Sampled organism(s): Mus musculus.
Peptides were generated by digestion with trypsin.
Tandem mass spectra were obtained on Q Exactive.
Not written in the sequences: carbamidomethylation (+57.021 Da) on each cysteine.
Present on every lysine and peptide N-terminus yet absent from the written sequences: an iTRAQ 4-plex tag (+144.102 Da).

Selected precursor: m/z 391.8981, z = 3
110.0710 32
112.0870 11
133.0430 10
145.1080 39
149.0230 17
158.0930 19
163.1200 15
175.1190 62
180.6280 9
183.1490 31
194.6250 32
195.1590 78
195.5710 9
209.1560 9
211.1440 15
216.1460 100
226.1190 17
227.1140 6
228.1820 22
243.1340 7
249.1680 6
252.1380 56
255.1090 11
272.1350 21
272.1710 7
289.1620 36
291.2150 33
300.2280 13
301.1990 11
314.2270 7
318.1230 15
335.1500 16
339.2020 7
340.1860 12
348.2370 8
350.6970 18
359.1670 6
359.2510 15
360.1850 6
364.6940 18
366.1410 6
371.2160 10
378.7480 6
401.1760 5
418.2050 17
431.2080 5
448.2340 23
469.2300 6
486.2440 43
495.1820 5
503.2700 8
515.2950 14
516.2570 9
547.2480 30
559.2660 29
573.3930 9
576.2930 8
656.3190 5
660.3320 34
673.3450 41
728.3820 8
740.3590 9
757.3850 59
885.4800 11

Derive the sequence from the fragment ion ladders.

The precursor at m/z 391.8981 with charge 3+ has a neutral mass of 1172.672 Da.

From a start of water plus a proton (19.018), the y ions read from the C-terminal end:
y1 175.1190: +156.1012 = R
y2 289.1620: +114.0430 = N
y3 418.2050: +129.0430 = E
y4 547.2480: +129.0430 = E
y5 660.3320: +113.0840 = L/I
y6 757.3850: +97.0530 = P
From the final y ion to the whole peptide (MH+): 416.29 = K(+144.10) with the terminal +144.10

The peptide in the match is KPLEENR, at 1172.676 Da by calculation. Note that the steps do not separate L from I.

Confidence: secure, 99%
Peak identities: 112.0870 imm(R-NH3) | 145.1080 intact tag | 158.0930 y1-NH3+ | 175.1190 y1+ | 209.1560 b1++ | 249.1680 b2-NH3++ | 272.1350 y2-NH3+ | 289.1620 y2+ | 314.2270 b3++ | 340.1860 internal-PLE | 378.7480 b4++ | 401.1760 y3-NH3+ | 418.2050 y3+ | 469.2300 internal-PLEE | 547.2480 y4+ | 660.3320 y5+ | 740.3590 y6-NH3+ | 757.3850 y6+